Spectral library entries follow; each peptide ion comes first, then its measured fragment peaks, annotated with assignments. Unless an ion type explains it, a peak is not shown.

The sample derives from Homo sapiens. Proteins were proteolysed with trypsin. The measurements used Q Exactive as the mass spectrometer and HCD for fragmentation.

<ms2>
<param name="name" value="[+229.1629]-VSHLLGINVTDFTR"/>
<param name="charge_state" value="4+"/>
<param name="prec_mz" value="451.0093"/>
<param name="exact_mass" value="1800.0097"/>
<moz>120.081 143.118 158.092 171.113 175.119 217.082 230.170 259.140 276.166 277.168 333.711 390.251 416.272 418.763 423.235 475.305 532.331 538.261 553.330 639.309 666.414 836.520</moz>
<h>79 6 12 7 67 6 76 22 24 48 44 12 11 100 64 22 9 83 44 56 11 12</h>
<ann>"imm. F" "internal LG-CO" "y1-NH3" "internal LG" "y1" "internal TD" "intact tag" "y2-NH3" "y2" "b3++" "b4++" "b5++" "b2" "b6++" "y3" "b7++" "b8++" "y4" "b3" "y5" "b4" "b6"</ann>
</ms2>
Conf.: near certain, 99%

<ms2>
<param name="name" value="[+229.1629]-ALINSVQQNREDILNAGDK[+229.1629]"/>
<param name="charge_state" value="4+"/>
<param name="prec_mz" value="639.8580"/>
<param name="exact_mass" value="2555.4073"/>
<moz>158.092 186.087 228.134 230.170 273.212 301.206 376.275 386.297 414.291 473.295 491.303 499.380 527.375 548.324 619.361 635.355 700.458 710.440 716.374 728.451 733.403 741.915 790.421 790.917 799.428 827.522 847.458 855.972 912.511 969.533</moz>
<h>7 2 2 41 4 10 44 1 20 2 19 1 21 46 17 1 2 11 7 17 13 4 5 7 100 8 2 18 6 4</h>
<ann>"internal NA-CO" "internal NA" "internal IN" "intact tag" "a1" "b1" "y1" "a2" "b2" "y2-H2O" "y2" "a3" "b3" "y3" "y4" "precursor-H2O++++" "a5" "b5-H2O" "y5-NH3" "b5" "y5" "b11++" "b12-H2O++" "b12-NH3++" "b12++" "b6" "b13-NH3++" "b13++" "b14++" "b15++"</ann>
</ms2>
Conf.: near certain, 99%